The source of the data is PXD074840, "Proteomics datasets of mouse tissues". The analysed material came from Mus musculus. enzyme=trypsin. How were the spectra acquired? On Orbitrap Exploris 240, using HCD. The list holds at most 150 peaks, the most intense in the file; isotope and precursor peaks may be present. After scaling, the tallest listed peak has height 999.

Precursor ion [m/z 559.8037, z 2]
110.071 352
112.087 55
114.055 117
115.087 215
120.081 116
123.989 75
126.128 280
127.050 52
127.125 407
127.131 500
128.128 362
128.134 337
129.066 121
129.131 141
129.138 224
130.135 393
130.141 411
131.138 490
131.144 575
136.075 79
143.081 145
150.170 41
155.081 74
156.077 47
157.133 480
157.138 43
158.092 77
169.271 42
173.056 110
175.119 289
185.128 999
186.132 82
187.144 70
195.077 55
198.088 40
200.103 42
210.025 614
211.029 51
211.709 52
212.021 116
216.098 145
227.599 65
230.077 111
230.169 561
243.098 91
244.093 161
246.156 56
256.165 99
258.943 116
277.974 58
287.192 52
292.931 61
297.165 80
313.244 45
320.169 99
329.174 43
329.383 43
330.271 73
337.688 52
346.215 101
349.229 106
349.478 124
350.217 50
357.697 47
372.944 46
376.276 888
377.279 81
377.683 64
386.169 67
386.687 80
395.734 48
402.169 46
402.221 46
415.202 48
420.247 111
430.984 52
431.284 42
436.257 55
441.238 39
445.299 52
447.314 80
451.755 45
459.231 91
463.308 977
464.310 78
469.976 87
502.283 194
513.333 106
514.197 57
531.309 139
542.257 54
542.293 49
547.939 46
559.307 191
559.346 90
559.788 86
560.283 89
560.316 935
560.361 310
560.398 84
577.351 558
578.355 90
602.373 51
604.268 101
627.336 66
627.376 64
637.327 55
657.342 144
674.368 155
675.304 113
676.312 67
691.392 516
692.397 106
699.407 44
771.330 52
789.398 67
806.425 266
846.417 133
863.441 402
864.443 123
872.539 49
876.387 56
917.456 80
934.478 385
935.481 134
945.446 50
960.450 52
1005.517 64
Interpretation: LAAGDNNSK(+229.16), firm, 99%
Calculated monoisotopic mass: 1117.5930 Da
Explained intensity: 61%
Bond coverage: 8 of 8
Precursor neutral mass: 1117.593 Da
Residues whose order the peaks leave open: none
Marked peaks:
| m/z | ion |
|---|---|
| 376.276 | y1 +K(+229.16) |
| 463.308 | y2 +S |
| 577.351 | y3 +N |
| 691.392 | y4 +N |
| 806.425 | y5 +D |
| 863.441 | y6 +G |
| 934.478 | y7 +A |
| 1005.517 | y8 +A |
| 185.128 | b2 +LA |
| 256.165 | b3 +A |
| 542.257 | b6 +GDN |
| 445.299 | y2-18 |
| 674.368 | y4-17 |
| 337.688 | y4-17^2 |
| 789.398 | y5-17 |
| 846.417 | y6-17 |
| 917.456 | y7-17 |
| 459.231 | y7-17^2 |
| 157.133 | a2 |
| 115.087 | int AA-28 |
| 129.066 | int AG |
| 143.081 | int AA |
| 173.056 | int GD |
| 200.103 | int AAG |
| 230.077 | int DN |
| 244.093 | int AGD |
| 230.169 | whole tag |
| 126.128 | tag reporter |
| 127.125 | tag reporter |
| 127.131 | tag reporter |
| 128.128 | tag reporter |
| 128.134 | tag reporter |
| 129.131 | tag reporter |
| 129.138 | tag reporter |
| 130.135 | tag reporter |
| 130.141 | tag reporter |
| 131.138 | tag reporter |
| 131.144 | tag reporter |
| 186.132 | b2 iso1 |
| 377.279 | y1 iso1 |
| 464.310 | y2 iso1 |
| 578.355 | y3 iso1 |
| 692.397 | y4 iso1 |
| 864.443 | y6 iso1 |
| 935.481 | y7 iso1 |